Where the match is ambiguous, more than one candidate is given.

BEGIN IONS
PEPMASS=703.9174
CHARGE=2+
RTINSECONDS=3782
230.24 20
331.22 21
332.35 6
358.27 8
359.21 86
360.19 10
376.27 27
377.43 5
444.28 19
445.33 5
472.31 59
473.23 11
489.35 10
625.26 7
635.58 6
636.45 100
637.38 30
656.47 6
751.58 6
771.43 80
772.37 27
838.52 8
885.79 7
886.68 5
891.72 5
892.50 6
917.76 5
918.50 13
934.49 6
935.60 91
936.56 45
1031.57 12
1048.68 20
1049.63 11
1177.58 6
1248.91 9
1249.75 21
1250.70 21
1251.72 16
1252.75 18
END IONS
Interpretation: (tmt)-ELPSDFLK(tmt) (very high)
Mods: a TMT 6/10/11-plex tag on the N-terminus and a TMT 6/10/11-plex tag on K8; Molecular formula: C60[13C]8H109N11[15N]2O18; Precursor error: -1.4 ppm; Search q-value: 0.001; From protein: Uncharacterized protein (PECAL_3P25720, A0A8J2WZN8); Position in protein: 63-70; Species: Pelagomonas calceolata; Measured neutral mass: 1405.820 Da; Order taken from the database: none
Fragment ions: 331.22 = a1 | 358.27 = y1-H2O | 359.21 = b1 | 360.19 = b1 isotope | 376.27 = y1 | 377.43 = y1 isotope | 444.28 = a2 | 472.31 = b2 | 473.23 = b2 isotope | 489.35 = y2 | 636.45 = y3 | 637.38 = y3 isotope | 656.47 = b4 | 751.58 = y4 | 771.43 = b5 | 772.37 = b5 isotope | 838.52 = y5 | 918.50 = b6 | 935.60 = y6 | 936.56 = y6 isotope | 1031.57 = b7 | 1048.68 = y7 | 1049.63 = y7 isotope

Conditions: Biological source: Pelagomonas calceolata. Sample details: strain: CCMP1756; material: cells; medium: Aquil synthetic seawater; mixed conditions: iron replete, deplete and resupply at high and low light, day and night, plus pooled reference; fraction: 10. The proteins were cleaved with trypsin. Fragmentation by CID; spectra measured on LTQ Orbitrap Velos. Fragment m/z values are accurate only to about 0.5.